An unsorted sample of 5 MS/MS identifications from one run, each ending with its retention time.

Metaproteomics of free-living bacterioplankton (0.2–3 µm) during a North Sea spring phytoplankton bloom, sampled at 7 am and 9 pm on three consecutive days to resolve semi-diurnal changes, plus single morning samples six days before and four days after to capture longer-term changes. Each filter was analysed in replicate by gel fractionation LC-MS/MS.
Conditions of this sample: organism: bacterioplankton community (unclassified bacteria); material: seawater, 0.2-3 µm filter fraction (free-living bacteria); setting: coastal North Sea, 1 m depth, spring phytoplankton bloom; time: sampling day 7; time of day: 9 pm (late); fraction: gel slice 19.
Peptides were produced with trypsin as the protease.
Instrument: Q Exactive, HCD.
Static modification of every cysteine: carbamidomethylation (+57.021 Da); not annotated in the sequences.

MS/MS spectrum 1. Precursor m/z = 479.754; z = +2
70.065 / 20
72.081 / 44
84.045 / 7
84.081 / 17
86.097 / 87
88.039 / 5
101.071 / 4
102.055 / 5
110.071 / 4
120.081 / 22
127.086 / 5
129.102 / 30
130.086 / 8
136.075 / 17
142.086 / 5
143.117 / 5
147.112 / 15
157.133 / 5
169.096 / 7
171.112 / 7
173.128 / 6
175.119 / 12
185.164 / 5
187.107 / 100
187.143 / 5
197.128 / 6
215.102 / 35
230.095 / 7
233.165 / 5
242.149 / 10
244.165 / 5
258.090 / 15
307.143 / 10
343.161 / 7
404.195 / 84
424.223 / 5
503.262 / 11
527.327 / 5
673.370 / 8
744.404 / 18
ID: DVAGLVPCK
Match probability: 99%
Identified fragments: 70.065 = immonium P; 72.081 = immonium V; 84.081 = immonium K-NH3; 86.097 = immonium L/I; 88.039 = a1; 129.102 = y1-H2O; 130.086 = y1-NH3; 143.117 = int(VA-CO); 147.112 = y1; 171.112 = int(VA); 187.107 = a2; 197.128 = int(VP); 215.102 = b2; 230.095 = int(PC-CO); 242.149 = int(AGL); 258.090 = int(PC); 307.143 = y2; 343.161 = b4; 404.195 = y3; 503.262 = y4; 673.370 = y6; 744.404 = y7
Elution time: 57.1 minutes

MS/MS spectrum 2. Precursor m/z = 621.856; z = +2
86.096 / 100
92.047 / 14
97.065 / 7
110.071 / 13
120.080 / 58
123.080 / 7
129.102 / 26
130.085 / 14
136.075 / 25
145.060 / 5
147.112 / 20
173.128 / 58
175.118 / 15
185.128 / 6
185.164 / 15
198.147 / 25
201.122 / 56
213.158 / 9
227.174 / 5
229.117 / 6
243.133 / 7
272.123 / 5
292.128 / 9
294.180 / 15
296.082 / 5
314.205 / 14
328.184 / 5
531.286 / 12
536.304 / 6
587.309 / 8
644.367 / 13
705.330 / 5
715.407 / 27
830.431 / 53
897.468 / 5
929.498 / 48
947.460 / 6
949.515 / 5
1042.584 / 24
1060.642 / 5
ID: SIIVDALNIER
Match probability: 99%
Identified fragments: 86.096 = immonium L/I; 173.128 = a2; 175.118 = y1; 185.128 = int(AL); 185.164 = int(IV-CO); 201.122 = b2; 213.158 = int(IV); 227.174 = int(II); 243.133 = int(IE); 314.205 = b3; 328.184 = int(IVD); 531.286 = y4; 644.367 = y5; 715.407 = y6; 830.431 = y7; 929.498 = y8; 1042.584 = y9
Elution time: 92.3 minutes

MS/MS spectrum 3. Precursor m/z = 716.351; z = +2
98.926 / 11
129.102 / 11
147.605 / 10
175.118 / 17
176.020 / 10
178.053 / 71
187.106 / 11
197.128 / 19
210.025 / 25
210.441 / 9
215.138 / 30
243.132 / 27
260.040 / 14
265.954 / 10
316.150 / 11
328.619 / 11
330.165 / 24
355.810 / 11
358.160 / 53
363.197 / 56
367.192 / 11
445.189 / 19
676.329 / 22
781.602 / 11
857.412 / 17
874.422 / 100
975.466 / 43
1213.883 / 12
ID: IEDVTPTPTDSTR
Match probability: 99%
Identified fragments: 175.118 = y1; 215.138 = a2; 243.132 = b2; 316.150 = int(DVT); 330.165 = a3; 358.160 = b3; 363.197 = y3; 445.189 = int(EDVT); 676.329 = y6; 874.422 = y8; 975.466 = y9
Elution time: 43.2 minutes

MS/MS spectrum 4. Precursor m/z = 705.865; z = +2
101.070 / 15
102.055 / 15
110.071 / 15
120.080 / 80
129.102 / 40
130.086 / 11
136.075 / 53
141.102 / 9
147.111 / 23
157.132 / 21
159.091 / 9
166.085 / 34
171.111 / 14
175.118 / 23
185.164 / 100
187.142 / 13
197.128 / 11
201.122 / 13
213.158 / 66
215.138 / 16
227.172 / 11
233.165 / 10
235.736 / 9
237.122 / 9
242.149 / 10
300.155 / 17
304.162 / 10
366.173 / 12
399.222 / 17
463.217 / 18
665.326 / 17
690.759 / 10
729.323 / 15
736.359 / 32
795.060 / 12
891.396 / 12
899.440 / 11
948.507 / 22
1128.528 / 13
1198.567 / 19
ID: VLADLAVHEPEAF
Match probability: 99%
Identified fragments: 102.055 = immonium E; 110.071 = immonium H; 120.080 = immonium F; 166.085 = y1; 171.111 = int(AV); 185.164 = a2; 213.158 = b2; 237.122 = y2; 300.155 = int(LAD); 366.173 = int(VHE); 399.222 = b4; 463.217 = y4; 729.323 = y6; 948.507 = b9; 1198.567 = y11
Elution time: 88.8 minutes

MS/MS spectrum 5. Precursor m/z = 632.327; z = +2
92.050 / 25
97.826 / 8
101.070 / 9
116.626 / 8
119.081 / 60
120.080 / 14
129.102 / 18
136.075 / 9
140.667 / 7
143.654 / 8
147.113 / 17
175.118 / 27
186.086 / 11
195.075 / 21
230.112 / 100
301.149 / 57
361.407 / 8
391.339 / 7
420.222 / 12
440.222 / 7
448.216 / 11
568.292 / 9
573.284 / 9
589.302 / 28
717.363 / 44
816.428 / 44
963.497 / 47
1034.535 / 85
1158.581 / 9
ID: TQAFVQNTQAR
Match probability: 99%
Identified fragments: 101.070 = immonium Q; 120.080 = immonium F; 175.118 = y1; 230.112 = b2; 301.149 = b3; 420.222 = a4; 448.216 = b4; 573.284 = y10-NH3²⁺; 589.302 = y5; 717.363 = y6; 816.428 = y7; 963.497 = y8; 1034.535 = y9
Elution time: 34.0 minutes